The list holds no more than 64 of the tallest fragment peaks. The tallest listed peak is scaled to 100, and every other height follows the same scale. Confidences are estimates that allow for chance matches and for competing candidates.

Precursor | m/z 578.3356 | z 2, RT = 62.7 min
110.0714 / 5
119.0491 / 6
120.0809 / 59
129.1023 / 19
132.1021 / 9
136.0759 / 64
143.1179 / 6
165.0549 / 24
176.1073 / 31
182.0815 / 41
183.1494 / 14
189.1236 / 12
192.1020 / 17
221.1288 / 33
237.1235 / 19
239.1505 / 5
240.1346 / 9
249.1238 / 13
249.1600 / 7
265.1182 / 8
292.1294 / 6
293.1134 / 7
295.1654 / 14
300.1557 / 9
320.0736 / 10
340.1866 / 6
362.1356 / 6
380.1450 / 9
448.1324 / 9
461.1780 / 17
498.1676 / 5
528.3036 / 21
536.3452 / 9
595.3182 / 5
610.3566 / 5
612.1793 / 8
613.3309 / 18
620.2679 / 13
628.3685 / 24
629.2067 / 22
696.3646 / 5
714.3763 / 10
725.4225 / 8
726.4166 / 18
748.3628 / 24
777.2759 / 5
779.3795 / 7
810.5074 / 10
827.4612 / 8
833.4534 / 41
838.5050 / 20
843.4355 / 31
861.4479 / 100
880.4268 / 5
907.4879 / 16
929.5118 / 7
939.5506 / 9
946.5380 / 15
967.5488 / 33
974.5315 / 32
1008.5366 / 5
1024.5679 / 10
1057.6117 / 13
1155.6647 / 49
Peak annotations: 132.1021: y1+, 189.1236: y2+, 528.3036: y5+, 628.3685: b5+, 725.4225: b6+, 838.5050: b7+, 967.5488: b8+, 1024.5679: b9+, 300.1557: y3-H2O+, 240.1346: b2-H2O+, 610.3566: b5-H2O+, 810.5074: a7+, 939.5506: a8+, 1155.6647: p+
Assignment: KEKEIPIEGL - 90%
Modifications: none | Molecular formula: C52H90N12O17 | Theoretical neutral mass: 1154.6547 Da | Error: +1.7 ppm | Bonds covered: 5 of 9 | Protein: TP53-regulated inhibitor of apoptosis 1 (TRIAP1, O43715) | Protein positions: 53-62 | Order not fixed by the main ion series: K1-I5
Another precursor seems to contribute: FTDQQKLIY (2+), giving 182.0815: y1+, 249.1238: b2+, 295.1654: y2+, 536.3452: y4+, 620.2679: b5+, 748.3628: b6+, 861.4479: b7+, 907.4879: y7+, 974.5315: b8+, 1008.5366: y8+

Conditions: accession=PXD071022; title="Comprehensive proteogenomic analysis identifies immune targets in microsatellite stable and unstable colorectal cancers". This sample is of Homo sapiens origin. Digestion enzyme: none used. Recorded on Orbitrap Ascend.